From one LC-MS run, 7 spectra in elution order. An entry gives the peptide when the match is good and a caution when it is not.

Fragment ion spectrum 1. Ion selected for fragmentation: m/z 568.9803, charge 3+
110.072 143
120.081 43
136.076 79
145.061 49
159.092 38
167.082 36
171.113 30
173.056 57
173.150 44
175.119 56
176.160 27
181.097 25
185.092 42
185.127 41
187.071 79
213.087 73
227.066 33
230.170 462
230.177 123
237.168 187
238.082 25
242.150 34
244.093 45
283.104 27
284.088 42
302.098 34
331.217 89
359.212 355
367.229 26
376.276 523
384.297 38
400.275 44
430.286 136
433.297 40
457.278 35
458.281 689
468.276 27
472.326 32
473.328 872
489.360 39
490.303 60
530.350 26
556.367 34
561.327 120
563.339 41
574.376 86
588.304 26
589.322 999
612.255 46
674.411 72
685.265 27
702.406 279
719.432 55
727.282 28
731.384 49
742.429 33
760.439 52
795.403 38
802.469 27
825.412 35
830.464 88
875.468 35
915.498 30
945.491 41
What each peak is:
376.28  y_1 +K[+229.1629]
473.33  y_2 +P
237.17  y_2(2+)
574.38  y_3 +T
760.44  y_5 +GE
875.47  y_6 +N[+0.9840]
359.21  b_1 +[+229.1629]-E
458.28  b_2 +V
589.32  b_3 +M
702.41  b_4 +L
830.46  b_5 +Q
945.49  b_6 +N[+0.9840]
556.37  y_3-18
742.43  y_5-18
331.22  a_1
430.29  a_2
561.33  a_3
674.41  a_4
802.47  a_5
145.06  N[+0.9840]G-28 internal
173.06  N[+0.9840]G internal
187.07  GE internal
242.15  LQ internal
244.09  QN[+0.9840] internal
284.09  N[+0.9840]GE-18 internal
302.10  N[+0.9840]GE internal
230.17  intact tag
Proposed sequence: [+229.1629]-EVMLQN[+0.9840]GETPK[+229.1629] [99%]
Mods: a TMT 6/10/11-plex tag on the N-terminus, deamidation on N6 and a TMT 6/10/11-plex tag on K11 | Chemical formula: C68[13C]8H127N15[15N]2O24S | Monoisotopic mass: 1703.9170 Da | Intensity explained: 77% | Backbone bonds with an ion: 9 of 10

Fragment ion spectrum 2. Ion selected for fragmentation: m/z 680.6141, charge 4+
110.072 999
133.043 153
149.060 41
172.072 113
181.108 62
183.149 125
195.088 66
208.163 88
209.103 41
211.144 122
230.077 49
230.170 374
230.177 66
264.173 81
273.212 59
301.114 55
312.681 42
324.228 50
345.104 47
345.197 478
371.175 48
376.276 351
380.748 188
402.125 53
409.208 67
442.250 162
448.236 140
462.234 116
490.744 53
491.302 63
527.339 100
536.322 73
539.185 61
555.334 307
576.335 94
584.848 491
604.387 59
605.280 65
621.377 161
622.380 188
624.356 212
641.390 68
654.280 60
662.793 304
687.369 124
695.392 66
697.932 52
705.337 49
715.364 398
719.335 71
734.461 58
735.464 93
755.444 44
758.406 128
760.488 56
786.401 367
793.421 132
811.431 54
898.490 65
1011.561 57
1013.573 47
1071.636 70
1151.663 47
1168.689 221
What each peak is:
376.28  y_1 +K[+229.1629]
491.30  y_2 +D
604.39  y_3 +I
760.49  y_4 +R
380.75  y_4(2+)
1071.64  y_7 +PVD
536.32  y_7(2+)
1168.69  y_8 +P
584.85  y_8(2+)
641.39  y_9(2+) +L
697.93  y_10(2+) +L
755.44  y_11(2+) +D
898.49  y_14(2+) +GND
345.20  b_1 +[+229.1629]-D
442.25  b_2 +P
555.33  b_3 +I
715.36  b_4 +C[+57.0215]
786.40  b_5 +A
462.23  b_6(2+) +H
490.74  b_7(2+) +G
605.28  b_9(2+) +ND
662.79  b_10(2+) +D
719.34  b_11(2+) +L
1151.66  y_8-17
576.34  y_8-17(2+)
654.28  b_10-17(2+)
527.34  a_3
687.37  a_4
758.41  a_5
172.07  GN internal
181.11  AH-28 internal
183.15  PI-28 internal
195.09  HG internal
209.10  AH internal
211.14  PI internal
230.08  ND internal
324.23  LLP internal
345.10  NDD internal
371.18  PIC[+57.0215] internal
402.13  GNDD internal
409.21  PPVD internal
110.07  imm. H
133.04  imm. C(cam)
230.17  intact tag
Proposed sequence: [+229.1629]-DPIC[+57.0215]AHGNDDLLPPVDRIDK[+229.1629] isolated at M+1 [99%]
Mods: a TMT 6/10/11-plex tag on the N-terminus, carbamidomethylation on C4 and a TMT 6/10/11-plex tag on K20 | Chemical formula: C112[13C]8H194N30[15N]2O37S | Monoisotopic mass: 2717.4212 Da | Intensity explained: 80% | Backbone bonds with an ion: 16 of 19

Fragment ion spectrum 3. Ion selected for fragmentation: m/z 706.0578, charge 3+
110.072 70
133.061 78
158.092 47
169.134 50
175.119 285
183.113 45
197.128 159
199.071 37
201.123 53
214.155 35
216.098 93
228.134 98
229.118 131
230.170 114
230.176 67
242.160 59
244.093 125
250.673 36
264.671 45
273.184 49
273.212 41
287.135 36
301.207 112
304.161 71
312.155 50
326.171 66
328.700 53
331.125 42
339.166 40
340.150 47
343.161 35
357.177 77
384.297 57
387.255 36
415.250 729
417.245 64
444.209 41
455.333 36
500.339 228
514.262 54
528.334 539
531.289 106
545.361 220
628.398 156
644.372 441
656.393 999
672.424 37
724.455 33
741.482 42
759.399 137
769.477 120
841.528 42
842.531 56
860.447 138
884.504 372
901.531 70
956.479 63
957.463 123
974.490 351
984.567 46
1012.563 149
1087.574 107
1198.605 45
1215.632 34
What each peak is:
175.12  y_1 +R
415.25  b_2 +[+229.1629]-GQ
528.33  b_3 +L
656.39  b_4 +Q
769.48  b_5 +L
158.09  y_1-17
387.26  a_2
500.34  a_3
628.40  a_4
741.48  a_5
110.07  imm. H
230.17  intact tag
Proposed sequence: [+229.1629]-GQLQLVEGNFRHTETR isolated at M+2 [50%]; alternatively other [50%]

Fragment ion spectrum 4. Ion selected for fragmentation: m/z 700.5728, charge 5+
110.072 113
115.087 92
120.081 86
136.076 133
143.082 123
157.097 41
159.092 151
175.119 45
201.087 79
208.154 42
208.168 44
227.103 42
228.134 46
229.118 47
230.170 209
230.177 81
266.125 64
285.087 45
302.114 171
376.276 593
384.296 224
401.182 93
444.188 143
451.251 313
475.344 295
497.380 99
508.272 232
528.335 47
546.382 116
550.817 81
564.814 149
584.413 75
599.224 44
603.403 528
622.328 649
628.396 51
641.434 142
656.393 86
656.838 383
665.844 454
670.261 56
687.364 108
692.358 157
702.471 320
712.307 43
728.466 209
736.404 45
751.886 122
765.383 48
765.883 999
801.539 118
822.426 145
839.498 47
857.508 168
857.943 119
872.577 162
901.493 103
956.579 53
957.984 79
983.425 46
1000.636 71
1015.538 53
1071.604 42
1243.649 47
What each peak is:
376.28  y_1 +K[+229.1629]
475.34  y_2 +V
546.38  y_3 +A
603.40  y_4 +G
702.47  y_5 +V
801.54  y_6 +V
872.58  y_7 +A
1000.64  y_8 +Q
628.40  b_3 +[+229.1629]-RLE
901.49  b_6 +ASD
451.25  b_6(2+)
1015.54  b_8 +GG
508.27  b_8(2+)
564.81  b_9(2+) +L
1243.65  b_10 +D
622.33  b_10(2+)
665.84  b_11(2+) +S
765.88  b_13(2+) +AE
822.43  b_14(2+) +L
857.94  b_15(2+) +A
957.98  b_17(2+) +AE
656.84  b_11-18(2+)
692.36  b_12-18(2+)
115.09  AA-28 internal
143.08  AA internal
157.10  VG internal
201.09  EA internal
228.13  GGL internal
229.12  LD internal
266.13  HQ internal
110.07  imm. H
230.17  intact tag
Proposed sequence: [+229.1629]-RLEASDGGLDSAELAAELGM[+15.9949]EHQAVVGAVK[+229.1629] isolated at M+1 [99%]
Mods: a TMT 6/10/11-plex tag on the N-terminus, oxidation on M20 and a TMT 6/10/11-plex tag on K30 | Chemical formula: C143[13C]8H251N39[15N]2O51S | Monoisotopic mass: 3496.8237 Da | Intensity explained: 71% | Backbone bonds with an ion: 18 of 29

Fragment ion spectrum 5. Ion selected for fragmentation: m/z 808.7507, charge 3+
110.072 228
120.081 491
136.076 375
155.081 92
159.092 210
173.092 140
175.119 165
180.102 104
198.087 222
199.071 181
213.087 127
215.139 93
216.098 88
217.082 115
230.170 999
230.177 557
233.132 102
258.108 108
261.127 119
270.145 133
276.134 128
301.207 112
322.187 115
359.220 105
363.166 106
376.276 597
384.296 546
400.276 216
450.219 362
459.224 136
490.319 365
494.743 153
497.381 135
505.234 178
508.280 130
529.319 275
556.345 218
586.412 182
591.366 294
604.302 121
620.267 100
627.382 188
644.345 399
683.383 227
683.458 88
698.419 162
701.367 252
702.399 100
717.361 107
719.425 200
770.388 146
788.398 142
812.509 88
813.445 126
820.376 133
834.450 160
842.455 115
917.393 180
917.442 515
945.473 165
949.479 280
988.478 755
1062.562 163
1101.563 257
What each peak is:
376.28  y_1 +K[+229.1629]
490.32  y_2 +N
591.37  y_3 +T
719.43  y_4 +Q
834.45  y_5 +D
949.48  y_6 +D
1062.56  y_7 +L
301.21  b_1 +[+229.1629]-A
400.28  b_2 +V
529.32  b_3 +E
644.35  b_4 +N[+0.9840]
701.37  b_5 +G
788.40  b_6 +S
917.44  b_7 +E
988.48  b_8 +A
1101.56  b_9 +L
702.40  y_4-17
770.39  b_6-18
230.17  intact tag
Proposed sequence: [+229.1629]-AVEN[+0.9840]GSEALM[+15.9949]ILDDQTNK[+229.1629] isolated at M+1 [90%]
Mods: a TMT 6/10/11-plex tag on the N-terminus, deamidation on N4, oxidation on M10 and a TMT 6/10/11-plex tag on K18 | Chemical formula: C96[13C]8H173N23[15N]2O38S | Monoisotopic mass: 2422.2303 Da | Intensity explained: 44% | Backbone bonds with an ion: 16 of 17

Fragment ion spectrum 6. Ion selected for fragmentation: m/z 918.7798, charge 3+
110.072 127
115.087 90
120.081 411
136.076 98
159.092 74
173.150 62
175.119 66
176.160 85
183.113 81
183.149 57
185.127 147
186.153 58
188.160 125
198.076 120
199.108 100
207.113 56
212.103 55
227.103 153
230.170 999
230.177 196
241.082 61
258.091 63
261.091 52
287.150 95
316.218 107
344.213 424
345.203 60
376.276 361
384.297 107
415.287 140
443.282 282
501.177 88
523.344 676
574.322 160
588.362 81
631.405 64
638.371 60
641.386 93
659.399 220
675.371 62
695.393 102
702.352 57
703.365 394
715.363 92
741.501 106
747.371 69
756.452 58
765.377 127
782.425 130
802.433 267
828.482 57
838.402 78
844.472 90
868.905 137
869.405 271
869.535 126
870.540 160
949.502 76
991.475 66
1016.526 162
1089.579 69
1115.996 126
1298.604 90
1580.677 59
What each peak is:
376.28  y_1 +K[+229.1629]
523.34  y_2 +F
638.37  y_3 +D
695.39  y_4 +G
782.43  y_5 +S
1016.53  y_7 +SF
344.21  b_1 +[+229.1629]-N
443.28  b_2 +V
574.32  b_3 +M
703.37  b_4 +E
802.43  b_5 +V
949.50  b_6 +F
868.91  b_12(2+)
316.22  a_1
415.29  a_2
675.37  a_4
261.09  ME internal
120.08  imm. F
230.17  intact tag
869.41  b_12(2+)+i
Proposed sequence: [+229.1629]-NVMEVFREEEEDSFSGDFK[+229.1629] isolated at M+2 [99%]
Mods: a TMT 6/10/11-plex tag on the N-terminus and a TMT 6/10/11-plex tag on K19 | Chemical formula: C115[13C]8H184N26[15N]2O41S | Monoisotopic mass: 2751.3104 Da | Intensity explained: 56% | Backbone bonds with an ion: 12 of 18

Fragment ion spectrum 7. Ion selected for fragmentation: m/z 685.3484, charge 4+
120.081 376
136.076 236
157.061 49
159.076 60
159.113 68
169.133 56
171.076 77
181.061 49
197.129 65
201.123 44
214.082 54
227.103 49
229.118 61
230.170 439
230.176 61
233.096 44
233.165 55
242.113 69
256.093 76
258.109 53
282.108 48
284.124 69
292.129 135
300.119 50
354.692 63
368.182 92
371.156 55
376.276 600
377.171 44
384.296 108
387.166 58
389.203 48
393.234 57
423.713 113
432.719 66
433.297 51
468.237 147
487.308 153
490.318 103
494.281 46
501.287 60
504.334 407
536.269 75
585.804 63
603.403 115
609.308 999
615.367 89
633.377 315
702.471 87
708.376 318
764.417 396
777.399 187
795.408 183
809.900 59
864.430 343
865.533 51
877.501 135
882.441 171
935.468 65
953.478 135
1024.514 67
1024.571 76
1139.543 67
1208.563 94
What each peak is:
376.28  y_1 +K[+229.1629]
504.33  y_2 +Q
633.38  y_3 +E
764.42  y_4 +M
877.50  y_5 +I
1024.57  y_6 +F
393.23  b_1 +[+229.1629]-Y
494.28  b_2 +T
609.31  b_3 +D
708.38  b_4 +V
795.41  b_5 +S
882.44  b_6 +S
953.48  b_7 +A
1024.51  b_8 +A
1139.54  b_9 +D
487.31  y_2-17
615.37  y_3-18
777.40  b_5-18
864.43  b_6-18
935.47  b_7-18
1208.56  b_10-18
159.08  SA internal
201.12  VE-28 internal
229.12  VE internal
258.11  EQ internal
120.08  imm. F
136.08  imm. Y
230.17  intact tag
Proposed sequence: [+229.1629]-YTDVSSAADSVESTAFIMEQK[+229.1629] isolated at M+1 [99%]
Mods: a TMT 6/10/11-plex tag on the N-terminus and a TMT 6/10/11-plex tag on K21 | Chemical formula: C113[13C]8H191N25[15N]2O42S | Monoisotopic mass: 2736.3570 Da | Intensity explained: 71% | Backbone bonds with an ion: 15 of 20

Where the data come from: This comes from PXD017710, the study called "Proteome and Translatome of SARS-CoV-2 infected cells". The sample analysed here came from Homo sapiens. The sample: run type: fraction series; material: cells; fraction: 3. Proteolysis: trypsin. Setup: Q Exactive HF, HCD.